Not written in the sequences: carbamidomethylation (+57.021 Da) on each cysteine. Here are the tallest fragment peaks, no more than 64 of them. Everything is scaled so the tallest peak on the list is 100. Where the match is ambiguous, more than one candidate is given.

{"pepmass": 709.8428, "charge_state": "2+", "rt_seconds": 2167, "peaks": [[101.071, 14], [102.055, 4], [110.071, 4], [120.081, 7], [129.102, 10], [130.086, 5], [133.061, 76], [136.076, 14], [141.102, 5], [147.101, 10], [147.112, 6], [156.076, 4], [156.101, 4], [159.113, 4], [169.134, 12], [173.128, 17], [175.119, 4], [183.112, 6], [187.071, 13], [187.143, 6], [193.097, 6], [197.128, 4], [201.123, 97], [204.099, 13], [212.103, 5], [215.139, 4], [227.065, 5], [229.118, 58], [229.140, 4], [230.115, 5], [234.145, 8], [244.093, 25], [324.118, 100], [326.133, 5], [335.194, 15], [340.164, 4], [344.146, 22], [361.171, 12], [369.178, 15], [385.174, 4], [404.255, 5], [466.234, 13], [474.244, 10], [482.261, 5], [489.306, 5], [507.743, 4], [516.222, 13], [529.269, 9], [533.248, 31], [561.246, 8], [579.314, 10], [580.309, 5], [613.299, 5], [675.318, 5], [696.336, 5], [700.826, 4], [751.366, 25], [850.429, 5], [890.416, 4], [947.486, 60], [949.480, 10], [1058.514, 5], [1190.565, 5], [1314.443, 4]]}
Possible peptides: {"DLDQPVGDIMTSK": 0.99}
PTMs: none
Calculated mass: 1417.6759 Da
Precursor mass error: -3.4 ppm
Backbone bonds with an ion: 10 of 12
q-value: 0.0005
Stretches of unproven order: D1-L2, G7-D8
What each peak is: immonium Q = 101.071, y1-H2O = 129.102, y1-NH3 = 130.086, y1 = 147.112, internal PV-CO = 169.134, internal PV = 197.128, a2 = 201.123, b2 = 229.118, y2 = 234.145, internal DQ = 244.093, b3-H2O = 326.133, y3 = 335.194, b3 = 344.146, internal PVGD = 369.178, y4 = 466.234, y9^2 = 474.244, internal PVGDI = 482.261, y10-H2O^2 = 529.269, y5 = 579.314, internal PVGDIM = 613.299, y7 = 751.366, y8 = 850.429, y9 = 947.486, y10-NH3 = 1058.514, y11 = 1190.565

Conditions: Cleavage enzyme: trypsin. MS2 spectra: HCD, acquired on Q Exactive HF.